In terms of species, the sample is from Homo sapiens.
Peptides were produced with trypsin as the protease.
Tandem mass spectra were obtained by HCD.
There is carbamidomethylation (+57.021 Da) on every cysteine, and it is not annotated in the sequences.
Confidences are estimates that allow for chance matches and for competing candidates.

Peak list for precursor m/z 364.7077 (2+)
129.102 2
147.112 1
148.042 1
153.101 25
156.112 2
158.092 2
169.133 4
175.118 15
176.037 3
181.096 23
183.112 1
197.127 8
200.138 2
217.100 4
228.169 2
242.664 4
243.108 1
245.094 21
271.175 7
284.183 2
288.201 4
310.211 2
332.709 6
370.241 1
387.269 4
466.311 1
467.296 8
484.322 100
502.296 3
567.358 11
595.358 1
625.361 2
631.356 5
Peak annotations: 175.118 (y1 +R) | 288.201 (y2 +I) | 387.269 (y3 +V) | 484.322 (y4 +P) | 242.664 (y4++) | 631.356 (y5 +M[Oxidation]) | 245.094 (b2 +PM[Oxidation]) | 158.092 (y1-NH3) | 271.175 (y2-NH3) | 370.241 (y3-NH3) | 466.311 (y4-H2O) | 467.296 (y4-NH3) | 567.358 (y5-CH4SO) | 181.096 (b2-CH4SO) | 217.100 (a2) | 332.709 (parent-CH4SO++) | 169.133 (internal PV-CO) | 197.127 (internal PV) | 310.211 (internal PVI)
Top hit: PM[Oxidation]PVIR (99%)
Formula: C32H57N9O8S | Calculated monoisotopic mass: 727.4051 Da | Precursor mass error: -5.8 ppm | Intensity explained: 82% | Protein: Tuftelin (TUFT1, Q9NNX1) | Location: 381-386 | Organism: Homo sapiens | Neutral mass: 727.401 Da | Residues the ladder does not order: none